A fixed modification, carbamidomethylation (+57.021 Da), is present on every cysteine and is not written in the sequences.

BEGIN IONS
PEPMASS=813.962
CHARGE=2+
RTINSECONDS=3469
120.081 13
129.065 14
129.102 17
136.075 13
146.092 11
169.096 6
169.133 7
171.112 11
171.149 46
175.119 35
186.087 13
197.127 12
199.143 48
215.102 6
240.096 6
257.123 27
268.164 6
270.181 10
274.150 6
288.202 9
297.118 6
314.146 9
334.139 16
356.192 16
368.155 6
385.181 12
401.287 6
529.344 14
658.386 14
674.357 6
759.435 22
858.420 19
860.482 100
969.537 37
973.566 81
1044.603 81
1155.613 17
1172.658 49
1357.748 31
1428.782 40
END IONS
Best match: VVAGQQAITTEQLLR [secure]
Modified residues: none; Calculated monoisotopic mass: 1625.9101 Da; Cleavages seen: 12 of 14; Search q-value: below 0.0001; Organism: Phaeocystis antarctica
Marked peaks:
* 175.119 = y1
* 288.202 = y2
* 401.287 = y3
* 529.344 = y4
* 658.386 = y5
* 759.435 = y6
* 860.482 = y7
* 973.566 = y8
* 1044.603 = y9
* 1172.658 = y10
* 1357.748 = y12
* 1428.782 = y13
* 199.143 = b2
* 270.181 = b3
* 969.537 = b10
* 171.149 = a2
* 129.065 = int AG
* 171.112 = int VA
* 186.087 = int GQ
* 257.123 = int QQ
* 314.146 = int GQQ
* 356.192 = int VAGQ
* 385.181 = int AGQQ

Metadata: The sample originates from Phaeocystis antarctica. Proteins were subjected to digestion with trypsin. Analysis was carried out on Q Exactive.